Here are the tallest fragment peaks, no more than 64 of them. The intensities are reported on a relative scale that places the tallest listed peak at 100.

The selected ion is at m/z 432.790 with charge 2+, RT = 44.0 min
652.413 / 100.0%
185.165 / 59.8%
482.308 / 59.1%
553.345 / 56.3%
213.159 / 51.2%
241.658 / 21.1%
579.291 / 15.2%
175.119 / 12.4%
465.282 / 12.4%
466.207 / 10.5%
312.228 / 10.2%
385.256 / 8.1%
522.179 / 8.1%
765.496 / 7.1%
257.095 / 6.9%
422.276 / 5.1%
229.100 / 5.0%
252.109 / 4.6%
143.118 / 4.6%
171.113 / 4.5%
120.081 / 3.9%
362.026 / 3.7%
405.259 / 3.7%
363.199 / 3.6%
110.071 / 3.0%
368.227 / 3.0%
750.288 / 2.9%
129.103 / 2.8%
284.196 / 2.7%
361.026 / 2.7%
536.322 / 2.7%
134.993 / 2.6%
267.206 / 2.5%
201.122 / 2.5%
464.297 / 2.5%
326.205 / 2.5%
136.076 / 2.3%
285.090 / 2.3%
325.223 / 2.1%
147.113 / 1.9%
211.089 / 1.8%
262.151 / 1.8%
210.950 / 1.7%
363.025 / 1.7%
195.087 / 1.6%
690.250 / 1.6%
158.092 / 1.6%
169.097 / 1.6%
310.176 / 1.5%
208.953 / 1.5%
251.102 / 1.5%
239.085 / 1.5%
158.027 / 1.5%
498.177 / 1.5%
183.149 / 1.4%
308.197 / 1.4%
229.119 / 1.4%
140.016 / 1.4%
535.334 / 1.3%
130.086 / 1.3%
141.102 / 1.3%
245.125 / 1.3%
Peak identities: 141.102 (internal-AP-CO) | 143.118 (internal-VA-CO) | 158.092 (y1-NH3) | 169.097 (internal-AP) | 171.113 (internal-VA) | 175.119 (y1) | 185.165 (a2) | 213.159 (b2) | 241.658 (y4 2+) | 284.196 (internal-LVA) | 308.197 (internal-PPL) | 312.228 (b3) | 368.227 (y3-NH3) | 385.256 (y3) | 464.297 (y4-H2O) | 465.282 (y4-NH3) | 482.308 (y4) | 536.322 (y5-NH3) | 553.345 (y5) | 652.413 (y6) | 765.496 (y7)
Peptide candidates: {"VLVAPPLR": "90%"}
Modifications: none; Elemental formula: C41H73N11O9; Calculated monoisotopic mass: 863.5593 Da; Share of listed intensity explained: 77%; Source protein: U6 snRNA-associated Sm-like protein LSm3 (LSM3, P62310); Taxon: Homo sapiens; Neutral mass: 863.565 Da; Residues the ladder does not order: P6-L7

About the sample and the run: The origin of the sample is Homo sapiens. Peptides were fragmented with HCD.